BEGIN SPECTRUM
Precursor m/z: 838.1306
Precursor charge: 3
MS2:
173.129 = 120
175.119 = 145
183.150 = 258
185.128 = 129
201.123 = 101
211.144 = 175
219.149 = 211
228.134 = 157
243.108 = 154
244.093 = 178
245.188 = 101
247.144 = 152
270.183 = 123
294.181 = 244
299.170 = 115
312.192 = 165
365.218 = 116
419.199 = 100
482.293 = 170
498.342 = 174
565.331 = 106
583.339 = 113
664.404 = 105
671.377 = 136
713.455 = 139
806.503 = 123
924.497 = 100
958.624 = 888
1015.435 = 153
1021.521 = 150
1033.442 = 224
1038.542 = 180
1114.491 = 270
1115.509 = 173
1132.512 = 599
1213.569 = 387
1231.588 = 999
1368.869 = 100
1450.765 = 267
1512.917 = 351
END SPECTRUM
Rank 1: ALNEGDDSVVSGPLSLPHLLPLLR
Posterior probability: 0.90
Formula: C112H186N30O35
Monoisotopic mass: 2511.3697 Da
Precursor error: +0.1 ppm
Explained intensity: 25%
Backbone bonds with an ion: 9 of 23
Protein: SH2 domain-containing protein 3A isoform X1 (sh2d3a, A0AC58G4S0)
What each peak is: 175.119 y1, 185.128 b2, 299.170 b3, 498.342 y4, 713.455 y13^2, 806.503 y15^2, 958.624 y8, 1368.869 y12, 1512.917 y14

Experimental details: The origin of the sample is Danio rerio. Recorded for this sample: material: regenerating mandible tissue. The digestion used trypsin. Instrument = Q Exactive HF. Fragment peaks have been charge-reduced to 1+ wherever their charge could be determined.